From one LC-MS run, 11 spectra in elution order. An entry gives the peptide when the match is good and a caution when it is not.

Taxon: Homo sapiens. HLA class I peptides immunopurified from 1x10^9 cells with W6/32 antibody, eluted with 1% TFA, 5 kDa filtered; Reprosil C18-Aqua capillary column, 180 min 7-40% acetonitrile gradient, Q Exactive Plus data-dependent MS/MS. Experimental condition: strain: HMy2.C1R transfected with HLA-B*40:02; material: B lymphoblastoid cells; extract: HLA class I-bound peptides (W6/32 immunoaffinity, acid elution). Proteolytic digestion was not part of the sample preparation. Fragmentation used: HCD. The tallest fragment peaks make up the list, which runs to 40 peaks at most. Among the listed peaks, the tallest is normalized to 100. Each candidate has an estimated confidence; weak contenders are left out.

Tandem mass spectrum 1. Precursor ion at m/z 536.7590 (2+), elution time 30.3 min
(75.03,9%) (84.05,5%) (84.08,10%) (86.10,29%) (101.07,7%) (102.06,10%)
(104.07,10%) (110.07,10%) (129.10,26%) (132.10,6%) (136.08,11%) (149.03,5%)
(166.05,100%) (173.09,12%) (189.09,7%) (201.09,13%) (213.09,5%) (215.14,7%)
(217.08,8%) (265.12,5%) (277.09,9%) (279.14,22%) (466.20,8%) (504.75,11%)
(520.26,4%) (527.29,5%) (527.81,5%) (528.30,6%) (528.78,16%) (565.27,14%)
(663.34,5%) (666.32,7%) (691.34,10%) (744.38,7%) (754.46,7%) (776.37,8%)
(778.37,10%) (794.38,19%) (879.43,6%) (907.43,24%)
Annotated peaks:
Imm-E-H2O 84.05
Imm-L/I 86.10
Imm-Q 101.07
Imm-E 102.06
Imm-H 110.07
y_1 166.05
a_2 173.09
b_2 201.09
y_2-CH4SO 215.14
y_2 279.14
b_4 466.20
b_5 565.27
b_6 666.32
y_6 744.38
b_7-H2O 776.37
b_7 794.38
Shortlist: {"AEQHVTQLM[+15.9949]": "99%"}

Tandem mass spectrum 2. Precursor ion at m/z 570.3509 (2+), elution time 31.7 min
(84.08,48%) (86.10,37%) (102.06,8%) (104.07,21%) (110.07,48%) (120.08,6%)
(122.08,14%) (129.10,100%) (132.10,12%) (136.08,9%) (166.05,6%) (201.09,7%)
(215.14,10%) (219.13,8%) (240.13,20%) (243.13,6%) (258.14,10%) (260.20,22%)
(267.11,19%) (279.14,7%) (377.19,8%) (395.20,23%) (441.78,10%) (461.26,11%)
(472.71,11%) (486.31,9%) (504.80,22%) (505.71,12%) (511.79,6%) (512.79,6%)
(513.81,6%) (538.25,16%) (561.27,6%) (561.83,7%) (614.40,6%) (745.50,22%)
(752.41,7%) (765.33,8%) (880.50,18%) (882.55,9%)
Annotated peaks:
Imm-K-NH3 84.08
Imm-L/I 86.10
Imm-E 102.06
Imm-H 110.07
Imm-F 120.08
y_1 132.10
b_2-H2O 240.13
b_2 258.14
y_2 260.20
int EH 267.11
b_3-H2O 377.19
b_3 395.20
y_7++ 441.78
int PLFK 486.31
b_8++ 504.80
int PLFKK 614.40
y_6 745.50
b_6 752.41
b_7 880.50
y_7 882.55
Shortlist: {"KEHPLFKKL": "99%"}

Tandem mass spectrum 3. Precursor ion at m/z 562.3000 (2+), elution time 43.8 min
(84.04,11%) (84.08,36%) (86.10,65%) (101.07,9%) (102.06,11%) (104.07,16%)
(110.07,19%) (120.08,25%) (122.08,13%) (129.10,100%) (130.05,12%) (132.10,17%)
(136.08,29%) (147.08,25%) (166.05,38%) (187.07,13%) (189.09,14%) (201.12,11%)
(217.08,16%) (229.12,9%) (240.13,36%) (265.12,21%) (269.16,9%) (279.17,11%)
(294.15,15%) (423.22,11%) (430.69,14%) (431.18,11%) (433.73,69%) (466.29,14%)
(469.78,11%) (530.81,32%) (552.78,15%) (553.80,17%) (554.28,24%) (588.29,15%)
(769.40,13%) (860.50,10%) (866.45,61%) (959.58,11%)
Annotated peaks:
Imm-E-H2O 84.04
Imm-K-NH3 84.08
Imm-L/I 86.10
Imm-Q 101.07
Imm-E 102.06
Imm-H 110.07
Imm-F 120.08
y_1 132.10
b_2-H2O 240.13
y_2 279.17
b_8++ 423.22
y_8++ 433.73
int PPQGAH 588.29
y_7 769.40
y_8 866.45
Shortlist: {"KEPPQGAHFL": "90%"}

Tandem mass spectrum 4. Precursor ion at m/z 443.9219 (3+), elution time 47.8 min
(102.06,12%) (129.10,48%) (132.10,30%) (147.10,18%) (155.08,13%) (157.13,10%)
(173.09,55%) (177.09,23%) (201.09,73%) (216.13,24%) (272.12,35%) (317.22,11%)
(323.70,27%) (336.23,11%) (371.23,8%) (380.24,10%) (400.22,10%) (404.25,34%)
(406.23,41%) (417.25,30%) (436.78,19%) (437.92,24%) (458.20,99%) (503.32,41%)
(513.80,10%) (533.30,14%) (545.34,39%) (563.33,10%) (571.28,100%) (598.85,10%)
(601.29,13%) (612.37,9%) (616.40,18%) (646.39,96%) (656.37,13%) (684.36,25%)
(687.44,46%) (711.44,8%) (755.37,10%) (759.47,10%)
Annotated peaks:
Imm-E 102.06
y_1 132.10
y_5++ 323.70
y_6-H2O++ 371.23
y_6++ 380.24
y_3-NH3 400.22
y_3 417.25
y_7++ 436.78
prec-H2O+++ 437.92
b_4 458.20
y_9-H2O++ 513.80
y_4 545.34
b_5 571.28
y_5 646.39
a_6 656.37
b_6 684.36
y_6 759.47
Shortlist: {"REGDLLTKERL": "99%"}

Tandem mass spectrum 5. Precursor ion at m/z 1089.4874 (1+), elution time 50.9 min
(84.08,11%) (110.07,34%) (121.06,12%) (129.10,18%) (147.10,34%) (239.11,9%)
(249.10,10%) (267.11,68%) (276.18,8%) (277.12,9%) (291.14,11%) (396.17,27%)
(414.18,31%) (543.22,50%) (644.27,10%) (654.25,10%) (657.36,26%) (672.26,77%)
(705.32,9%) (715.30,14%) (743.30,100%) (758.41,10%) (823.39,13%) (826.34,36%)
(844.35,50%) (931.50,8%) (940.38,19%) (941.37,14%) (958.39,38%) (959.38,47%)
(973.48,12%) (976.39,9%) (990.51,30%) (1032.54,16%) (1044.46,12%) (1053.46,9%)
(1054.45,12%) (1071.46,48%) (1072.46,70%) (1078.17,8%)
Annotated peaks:
Imm-H 110.07
a_2 239.11
b_2 267.11
int EF 277.12
b_3 414.18
b_4 543.22
a_5 644.27
b_5-H2O 654.25
b_5 672.26
a_6 715.30
b_6 743.30
y_7 823.39
b_7-H2O 826.34
b_7 844.35
b_8-H2O 940.38
b_8-NH3 941.37
b_8 958.39
prec-NH3 1072.46
Shortlist: {"HEFEEATNL": "99%"}

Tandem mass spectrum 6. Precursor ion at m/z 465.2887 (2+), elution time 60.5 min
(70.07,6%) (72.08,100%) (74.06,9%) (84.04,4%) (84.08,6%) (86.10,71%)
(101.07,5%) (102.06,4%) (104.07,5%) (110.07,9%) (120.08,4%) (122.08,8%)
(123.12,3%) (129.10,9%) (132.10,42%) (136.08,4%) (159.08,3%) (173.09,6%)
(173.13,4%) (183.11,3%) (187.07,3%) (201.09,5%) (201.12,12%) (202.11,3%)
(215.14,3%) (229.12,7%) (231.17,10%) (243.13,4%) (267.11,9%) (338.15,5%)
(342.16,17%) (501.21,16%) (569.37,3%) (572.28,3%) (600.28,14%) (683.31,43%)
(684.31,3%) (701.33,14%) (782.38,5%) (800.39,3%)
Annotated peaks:
Imm-V 72.08
Imm-T 74.06
Imm-E-H2O 84.04
Imm-K-NH3 84.08
Imm-L/I 86.10
Imm-Q 101.07
Imm-E 102.06
y_1 132.10
int VT-CO 173.13
int VT-H2O 183.11
int VT 201.12
y_2-NH3 243.13
b_5 569.37
Shortlist: {"KELVVTQL": "35%"}

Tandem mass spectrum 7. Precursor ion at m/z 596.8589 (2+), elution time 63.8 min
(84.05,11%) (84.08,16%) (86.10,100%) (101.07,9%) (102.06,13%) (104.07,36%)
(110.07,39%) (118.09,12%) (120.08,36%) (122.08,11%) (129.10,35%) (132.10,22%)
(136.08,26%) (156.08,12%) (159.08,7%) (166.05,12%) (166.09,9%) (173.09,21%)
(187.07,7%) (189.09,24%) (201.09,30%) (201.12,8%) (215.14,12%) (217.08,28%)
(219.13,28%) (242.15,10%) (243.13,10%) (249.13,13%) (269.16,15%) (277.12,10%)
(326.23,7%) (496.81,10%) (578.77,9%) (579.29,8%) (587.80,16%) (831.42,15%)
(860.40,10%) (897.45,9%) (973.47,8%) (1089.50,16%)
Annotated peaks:
Imm-E-H2O 84.05
Imm-K-NH3 84.08
Imm-L/I 86.10
Imm-Q 101.07
Imm-E 102.06
Imm-H 110.07
y_1 132.10
a_2 173.09
b_2 201.09
y_2 269.16
y_8++ 496.81
Shortlist: {"AEIQQKILHL": "90%"}

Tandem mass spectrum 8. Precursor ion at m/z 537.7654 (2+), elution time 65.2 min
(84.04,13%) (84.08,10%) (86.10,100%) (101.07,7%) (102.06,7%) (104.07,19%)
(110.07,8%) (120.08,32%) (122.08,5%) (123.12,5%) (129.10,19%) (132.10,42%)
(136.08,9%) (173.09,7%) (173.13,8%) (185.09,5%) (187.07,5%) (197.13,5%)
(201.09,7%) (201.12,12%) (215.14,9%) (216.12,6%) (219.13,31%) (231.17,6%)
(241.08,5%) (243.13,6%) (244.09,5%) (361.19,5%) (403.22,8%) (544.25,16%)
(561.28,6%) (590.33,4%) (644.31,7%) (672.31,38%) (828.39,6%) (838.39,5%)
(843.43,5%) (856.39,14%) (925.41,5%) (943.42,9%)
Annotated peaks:
a_1 84.04
Imm-L/I 86.10
Imm-Q 101.07
Imm-E 102.06
Imm-F 120.08
y_1 132.10
int PS 185.09
y_2-H2O 201.12
y_2 219.13
b_2 241.08
y_4 403.22
b_4 544.25
int EFRQ 561.28
a_5 644.31
b_5 672.31
a_7 828.39
b_7-H2O 838.39
b_7 856.39
b_8-H2O 925.41
b_8 943.42
Shortlist: {"[-17.0265]-QEFRQPSSL": "99%"}

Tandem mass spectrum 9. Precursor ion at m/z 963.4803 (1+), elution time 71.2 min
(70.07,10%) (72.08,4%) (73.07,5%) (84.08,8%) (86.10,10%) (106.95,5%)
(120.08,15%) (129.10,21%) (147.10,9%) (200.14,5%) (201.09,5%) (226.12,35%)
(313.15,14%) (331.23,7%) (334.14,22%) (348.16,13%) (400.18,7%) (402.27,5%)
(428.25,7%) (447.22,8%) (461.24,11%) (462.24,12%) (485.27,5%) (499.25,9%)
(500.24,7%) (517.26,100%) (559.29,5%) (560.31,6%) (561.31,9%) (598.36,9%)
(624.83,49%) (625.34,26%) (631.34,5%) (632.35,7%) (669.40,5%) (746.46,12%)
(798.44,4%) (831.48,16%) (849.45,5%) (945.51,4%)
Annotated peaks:
Imm-P 70.07
Imm-V 72.08
Imm-L/I 86.10
Imm-F 120.08
int PQS 313.15
b_3 334.14
int PQSS 400.18
b_4 447.22
y_5-H2O 499.25
y_5-NH3 500.24
y_5 517.26
Shortlist: {"ADFLPQSSV": "90%", "EAFVIQEQ": "5%"}
The evidence is split between these peptides.

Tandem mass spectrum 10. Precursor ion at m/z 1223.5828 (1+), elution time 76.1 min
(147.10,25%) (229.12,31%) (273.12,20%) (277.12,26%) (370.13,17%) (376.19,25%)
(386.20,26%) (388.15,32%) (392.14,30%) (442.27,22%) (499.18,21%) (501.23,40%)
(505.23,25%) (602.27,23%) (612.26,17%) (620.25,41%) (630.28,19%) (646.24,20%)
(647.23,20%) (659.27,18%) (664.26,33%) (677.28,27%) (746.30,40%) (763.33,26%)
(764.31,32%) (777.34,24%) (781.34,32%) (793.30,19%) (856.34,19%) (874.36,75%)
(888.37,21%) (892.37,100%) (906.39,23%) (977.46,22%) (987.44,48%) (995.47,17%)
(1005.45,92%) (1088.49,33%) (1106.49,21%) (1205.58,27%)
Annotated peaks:
b_2 229.12
int GSQ 273.12
int EF 277.12
b_3 376.19
int GSQL 386.20
int DGSQ 388.15
int FED 392.14
y_4-H2O 442.27
b_4 505.23
b_5 620.25
b_6-H2O 659.27
b_6 677.28
b_7-H2O 746.30
b_7 764.31
b_8-H2O 874.36
b_8 892.37
y_9-H2O 977.46
b_9-H2O 987.44
y_9 995.47
b_9 1005.45
b_10-H2O 1088.49
b_10 1106.49
prec-H2O 1205.58
Shortlist: {"VEFEDGSQLTV": "99%"}

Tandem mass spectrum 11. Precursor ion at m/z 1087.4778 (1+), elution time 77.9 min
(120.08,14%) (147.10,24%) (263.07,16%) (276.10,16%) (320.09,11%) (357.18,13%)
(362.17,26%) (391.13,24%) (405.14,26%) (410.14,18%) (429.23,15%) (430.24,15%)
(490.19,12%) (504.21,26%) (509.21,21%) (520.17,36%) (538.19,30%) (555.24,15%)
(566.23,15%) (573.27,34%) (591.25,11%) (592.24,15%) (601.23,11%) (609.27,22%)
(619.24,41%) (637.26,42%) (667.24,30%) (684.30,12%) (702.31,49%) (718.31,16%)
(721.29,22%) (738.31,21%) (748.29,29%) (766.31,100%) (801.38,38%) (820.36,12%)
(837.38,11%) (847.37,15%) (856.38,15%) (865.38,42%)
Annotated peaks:
Imm-F 120.08
int M[+15.9949]GA 276.10
int DM[+15.9949]G 320.09
int GAEV 357.18
b_3 362.17
int DM[+15.9949]GA 391.13
int M[+15.9949]GAE 405.14
int FDM[+15.9949] 410.14
b_4 509.21
b_5 566.23
b_6-CH4SO 573.27
a_6 609.27
b_6 637.26
b_7-CH4SO 702.31
a_7 738.31
b_7-H2O 748.29
b_7 766.31
b_8-CH4SO 801.38
a_8 837.38
b_8-H2O 847.37
b_8 865.38
Shortlist: {"VFDM[+15.9949]GAEVGF": "99%"}